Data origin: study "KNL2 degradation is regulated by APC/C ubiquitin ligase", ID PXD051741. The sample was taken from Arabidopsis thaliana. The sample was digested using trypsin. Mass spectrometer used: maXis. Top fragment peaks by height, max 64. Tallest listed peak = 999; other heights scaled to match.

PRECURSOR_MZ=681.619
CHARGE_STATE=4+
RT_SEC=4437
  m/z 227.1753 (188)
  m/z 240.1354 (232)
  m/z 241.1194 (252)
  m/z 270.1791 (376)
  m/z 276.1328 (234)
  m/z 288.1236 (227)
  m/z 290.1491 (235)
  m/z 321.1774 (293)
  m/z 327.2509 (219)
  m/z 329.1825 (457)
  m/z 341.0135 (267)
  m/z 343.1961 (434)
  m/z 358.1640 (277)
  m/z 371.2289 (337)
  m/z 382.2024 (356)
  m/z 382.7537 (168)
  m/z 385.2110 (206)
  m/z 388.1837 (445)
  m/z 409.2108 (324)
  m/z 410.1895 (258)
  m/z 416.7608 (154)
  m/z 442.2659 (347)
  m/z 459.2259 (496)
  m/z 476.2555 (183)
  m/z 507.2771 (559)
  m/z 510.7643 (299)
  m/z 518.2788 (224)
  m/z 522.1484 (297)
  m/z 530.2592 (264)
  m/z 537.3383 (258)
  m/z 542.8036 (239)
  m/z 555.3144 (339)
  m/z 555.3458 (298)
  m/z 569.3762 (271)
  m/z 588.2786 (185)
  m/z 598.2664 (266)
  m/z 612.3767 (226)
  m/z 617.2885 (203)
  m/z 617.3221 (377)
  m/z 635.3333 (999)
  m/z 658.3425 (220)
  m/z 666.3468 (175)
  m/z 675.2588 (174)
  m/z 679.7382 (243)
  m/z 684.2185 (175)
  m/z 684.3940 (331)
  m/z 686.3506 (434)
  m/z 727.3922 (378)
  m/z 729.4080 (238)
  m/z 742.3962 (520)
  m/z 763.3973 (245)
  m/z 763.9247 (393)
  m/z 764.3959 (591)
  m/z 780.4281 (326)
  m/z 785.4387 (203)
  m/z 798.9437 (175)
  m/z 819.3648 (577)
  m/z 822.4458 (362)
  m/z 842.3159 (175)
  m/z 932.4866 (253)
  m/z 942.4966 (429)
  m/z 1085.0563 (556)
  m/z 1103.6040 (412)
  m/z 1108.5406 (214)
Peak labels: 321.1774 -> y3 +SSK | 507.2771 -> y5 +SV | 635.3333 -> y6 +Q | 763.3973 -> y7 +Q | 382.2024 -> y7²⁺ | 1103.6040 -> y11 | 476.2555 -> y14³⁺ +SHV | 742.3962 -> y15²⁺ +G | 798.9437 -> y16²⁺ +L | 942.4966 -> y19²⁺ +ADT | 1085.0563 -> y22²⁺ +GDL | 343.1961 -> b4 | 442.2659 -> b5 +V | 555.3458 -> b6 +L | 612.3767 -> b7 +G | 727.3922 -> b8 +D | 617.3221 -> y6-H2O | 537.3383 -> b6-H2O | 270.1791 -> int IGV | 385.2110 -> int VLGD
Best candidate: TAIGVLGDLADTLGSHVGGLIQQSVSSK (0.99)
Calculated monoisotopic mass: 2722.4501 Da
Bond coverage: 14 of 27
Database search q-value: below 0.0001
Measured neutral mass: 2722.447 Da
Residues the ladder does not order: T1-G4, A10-T12, S15-V17, G18-I21, S24-V25, S26-K28